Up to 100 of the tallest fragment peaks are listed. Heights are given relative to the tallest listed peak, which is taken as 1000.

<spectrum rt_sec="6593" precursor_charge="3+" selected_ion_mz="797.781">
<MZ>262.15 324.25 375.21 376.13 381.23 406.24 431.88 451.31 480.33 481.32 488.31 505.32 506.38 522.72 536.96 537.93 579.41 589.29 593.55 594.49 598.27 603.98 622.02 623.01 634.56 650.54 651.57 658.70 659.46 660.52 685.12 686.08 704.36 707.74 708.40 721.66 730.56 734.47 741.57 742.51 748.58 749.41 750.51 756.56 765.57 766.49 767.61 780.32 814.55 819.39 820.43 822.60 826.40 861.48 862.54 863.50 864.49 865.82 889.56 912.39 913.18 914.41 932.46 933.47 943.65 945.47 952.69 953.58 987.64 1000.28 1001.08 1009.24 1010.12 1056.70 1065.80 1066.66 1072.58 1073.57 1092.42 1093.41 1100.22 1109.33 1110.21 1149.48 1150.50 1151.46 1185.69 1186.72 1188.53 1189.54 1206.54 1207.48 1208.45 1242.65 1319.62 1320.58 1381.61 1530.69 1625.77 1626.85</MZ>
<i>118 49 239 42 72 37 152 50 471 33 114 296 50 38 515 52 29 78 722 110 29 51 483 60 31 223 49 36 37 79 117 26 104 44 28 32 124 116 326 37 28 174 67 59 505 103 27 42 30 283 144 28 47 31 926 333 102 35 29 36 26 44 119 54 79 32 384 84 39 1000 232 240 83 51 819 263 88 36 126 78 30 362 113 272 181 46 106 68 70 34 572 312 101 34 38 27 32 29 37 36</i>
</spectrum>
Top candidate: (+304.21)-TVPFLPLLGGC(+57.02)IDDTILSR (very strong, 99%)
PTMs: a TMTpro tag on the N-terminus and carbamidomethylation on C11
Elemental formula: C102[13C]7H180N24[15N]2O31S
Theoretical neutral mass: 2390.3204 Da
Explained intensity: 77%
Backbone bonds with an ion: 17 of 18
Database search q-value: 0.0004
Precursor neutral mass: 2390.321 Da
Ions assigned:
* 262.15 = y2
* 375.21 = y3
* 488.31 = y4
* 589.29 = y5
* 704.36 = y6
* 819.39 = y7
* 932.46 = y8
* 1092.42 = y9
* 1149.48 = y10
* 1206.54 = y11
* 603.98 = y11^2
* 1319.62 = y12
* 660.52 = y12^2
* 765.57 = y14^2
* 406.24 = b1
* 505.32 = b2
* 749.41 = b4
* 862.54 = b5
* 431.88 = b5^2
* 480.33 = b6^2
* 1072.58 = b7
* 536.96 = b7^2
* 1185.69 = b8
* 593.55 = b8^2
* 1242.65 = b9
* 622.02 = b9^2
* 650.54 = b10^2
* 730.56 = b11^2
* 952.69 = b15^2
* 1009.24 = b16^2
* 1065.80 = b17^2
* 1109.33 = b18^2
* 914.41 = y8-18
* 1188.53 = y11-18
* 1000.28 = b16-18^2
* 376.13 = y3 M+1
* 506.38 = b2 M+1
* 750.51 = b4 M+1
* 820.43 = y7 M+1
* 863.50 = b5 M+1
* 933.47 = y8 M+1
* 1073.57 = b7 M+1
* 1093.41 = y9 M+1
* 1150.50 = y10 M+1
* 1186.72 = b8 M+1
* 1207.48 = y11 M+1
* 1320.58 = y12 M+1

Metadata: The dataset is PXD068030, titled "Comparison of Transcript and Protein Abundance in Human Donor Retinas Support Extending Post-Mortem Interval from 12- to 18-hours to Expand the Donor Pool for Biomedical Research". Sample organism: Homo sapiens. Sample details: material: retina (macular punch inferior to fovea); mixed in multiplex: post-mortem interval 12 h and 18 h, 7 donors; fraction: high pH fraction 34% acetonitrile. Proteins were cut into peptides with trypsin. Peptides were fragmented with CID and the spectra were recorded on Orbitrap Eclipse. Fragment tolerance: 0.5 m/z.